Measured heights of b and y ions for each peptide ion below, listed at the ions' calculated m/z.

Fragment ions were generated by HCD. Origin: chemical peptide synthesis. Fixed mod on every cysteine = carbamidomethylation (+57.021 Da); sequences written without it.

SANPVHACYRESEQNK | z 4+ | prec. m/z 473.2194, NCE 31
131.081|86 (y2²⁺)
147.113|17 (y1)
159.076|34 (b2)
261.156|9 (y2)
273.119|2 (b3)
389.214|4 (y3)
474.546|38 (y11³⁺)
507.569|12 (y12³⁺)
527.252|2 (y8²⁺)
539.919|53 (y13³⁺)
577.934|25 (y14³⁺)
581.922|5 (b15³⁺)
601.613|2 (y15³⁺)
606.299|1 (b6)
607.267|6 (y9²⁺)
642.786|41 (y10²⁺)
643.291|20 (b11²⁺)
711.315|100 (y11²⁺)
734.332|2 (y6)
760.849|18 (y12²⁺)
809.376|15 (y13²⁺)
1213.527|3 (y9)
1284.564|4 (y10)

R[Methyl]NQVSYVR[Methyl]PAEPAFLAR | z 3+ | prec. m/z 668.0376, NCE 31
175.119|78 (y1)
246.156|22 (y2)
300.167|5 (b5²⁺)
337.703|4 (y6²⁺)
486.269|34 (y9²⁺)
516.291|52 (b8²⁺)
571.327|4 (y10²⁺)
599.326|10 (b5)
600.336|4 (b10²⁺)
664.857|93 (b11²⁺)
674.398|81 (y6)
702.393|5 (y12²⁺)
745.909|18 (y13²⁺)
748.902|45 (b13²⁺)
762.389|21 (b6)
795.444|29 (y14²⁺)
803.441|5 (y7)
822.436|64 (b14²⁺)
859.473|15 (y15²⁺)
861.458|33 (b7)
874.478|16 (y8)
878.978|41 (b15²⁺)
914.497|63 (b16²⁺)
916.494|45 (y16²⁺)
971.531|100 (y9)

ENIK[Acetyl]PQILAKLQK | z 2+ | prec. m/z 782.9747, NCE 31
147.113|5 (y1)
244.093|24 (b2)
275.171|1 (y2)
357.177|11 (b3)
388.255|4 (y3)
516.350|9 (y4)
519.837|11 (y9²⁺)
527.282|6 (b4)
587.388|8 (y5)
604.890|13 (y10²⁺)
661.432|1 (y11²⁺)
700.472|9 (y6)
718.453|1 (y12²⁺)
813.556|6 (y7)
941.614|4 (y8)
1038.667|100 (y9)
1208.772|8 (y10)

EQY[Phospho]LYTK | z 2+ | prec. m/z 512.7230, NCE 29
147.113|46 (y1)
248.160|85 (y2)
258.108|5 (b2)
411.224|87 (y3)
448.202|5 (y6²⁺)
501.138|1 (b3)
524.308|33 (y4)
767.338|100 (y5)
895.396|2 (y6)

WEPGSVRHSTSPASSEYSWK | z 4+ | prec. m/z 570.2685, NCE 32
147.113|24 (y1)
316.129|83 (b2)
333.192|38 (y2)
420.224|48 (y3)
464.893|4 (b13³⁺)
527.746|32 (y9²⁺)
569.275|5 (b10²⁺)
583.287|96 (y4)
612.791|39 (b11²⁺)
654.982|34 (y18³⁺)
696.836|12 (b13²⁺)
712.330|41 (y5)
799.362|56 (y6)
886.394|100 (y7)
933.442|4 (y17²⁺)
957.431|28 (y8)
1054.484|16 (y9)

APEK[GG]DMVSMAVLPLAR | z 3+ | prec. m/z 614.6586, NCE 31
169.097|2 (b2)
175.119|5 (y1)
228.650|13 (y4²⁺)
246.156|2 (y2)
285.192|4 (y5²⁺)
298.140|2 (b3)
359.240|4 (y3)
456.293|100 (y4)
486.726|3 (b8²⁺)
540.278|2 (b4)
552.247|6 (b9²⁺)
569.377|47 (y5)
587.765|8 (b10²⁺)
637.299|2 (b11²⁺)
655.305|3 (b5)
668.445|44 (y6)
739.482|37 (y7)
786.345|9 (b6)
870.523|9 (y8)
885.413|12 (b7)
957.555|12 (y9)
972.445|10 (b8)
1103.486|5 (b9)
1174.523|11 (b10)
1273.592|4 (b11)

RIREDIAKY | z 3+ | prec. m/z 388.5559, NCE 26
182.081|29 (y1)
278.172|1 (b4²⁺)
310.176|3 (y2)
335.685|31 (b5²⁺)
381.213|2 (y3)
392.227|12 (b6²⁺)
427.746|34 (b7²⁺)
491.793|100 (b8²⁺)
494.297|2 (y4)

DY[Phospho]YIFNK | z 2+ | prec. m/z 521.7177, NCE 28
147.113|26 (y1)
261.156|43 (y2)
359.064|100 (b2)
408.224|77 (y3)
522.127|74 (b3)
635.211|11 (b4)
684.372|55 (y5)
927.401|7 (y6)

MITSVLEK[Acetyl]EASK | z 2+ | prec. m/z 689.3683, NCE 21
147.113|8 (y1)
234.145|16 (y2)
245.132|50 (b2)
305.182|10 (y3)
346.180|22 (b3)
433.212|7 (b4)
434.225|13 (y4)
473.266|2 (y8²⁺)
532.280|21 (b5)
567.306|36 (y10²⁺)
604.330|19 (y5)
623.848|5 (y11²⁺)
645.364|11 (b6)
733.373|43 (y6)
774.407|6 (b7)
846.457|100 (y7)
944.512|4 (b8)
945.525|19 (y8)
1032.557|33 (y9)
1073.555|5 (b9)
1133.605|95 (y10)
1144.592|9 (b10)
1231.624|4 (b11)
1246.689|4 (y11)

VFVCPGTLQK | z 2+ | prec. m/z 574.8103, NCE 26
147.113|5 (y1)
247.144|77 (b2)
275.171|3 (y2)
322.192|1 (y6²⁺)
346.213|19 (b3)
388.255|2 (y3)
402.208|14 (y7²⁺)
451.742|14 (y8²⁺)
506.243|6 (b4)
525.276|13 (y9²⁺)
546.325|3 (y5)
643.377|100 (y6)
803.408|68 (y7)
902.476|74 (y8)
1002.508|1 (b9)
1049.545|7 (y9)

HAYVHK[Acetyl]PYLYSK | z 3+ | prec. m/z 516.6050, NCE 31
147.113|16 (y1)
199.108|2 (y3²⁺)
209.103|19 (b2)
234.145|22 (y2)
304.651|10 (b5²⁺)
372.167|16 (b3)
385.708|22 (y6²⁺)
389.703|52 (b6²⁺)
397.208|23 (y3)
438.230|6 (b7²⁺)
470.761|13 (y7²⁺)
471.235|44 (b4)
510.292|18 (y4)
519.761|45 (b8²⁺)
539.290|11 (y8²⁺)
576.303|21 (b9²⁺)
588.824|4 (y9²⁺)
608.294|36 (b5)
657.835|4 (b10²⁺)
670.356|6 (y10²⁺)
673.356|14 (y5)
701.351|2 (b11²⁺)
705.874|13 (y11²⁺)
770.408|100 (y6)
778.399|21 (b6)
940.514|13 (y7)
1038.516|2 (b8)
1077.573|2 (y8)
1151.600|2 (b9)

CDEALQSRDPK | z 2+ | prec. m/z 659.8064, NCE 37
147.113|20 (y1)
244.166|100 (y2)
276.065|28 (b2)
405.107|27 (b3)
476.145|15 (b4)
515.294|3 (y4)
589.229|2 (b5)
602.326|12 (y5)
730.384|18 (y6)
843.468|18 (y7)
914.505|15 (y8)
960.420|5 (b8)
1043.548|8 (y9)
1075.447|78 (b9)
1158.575|4 (y10)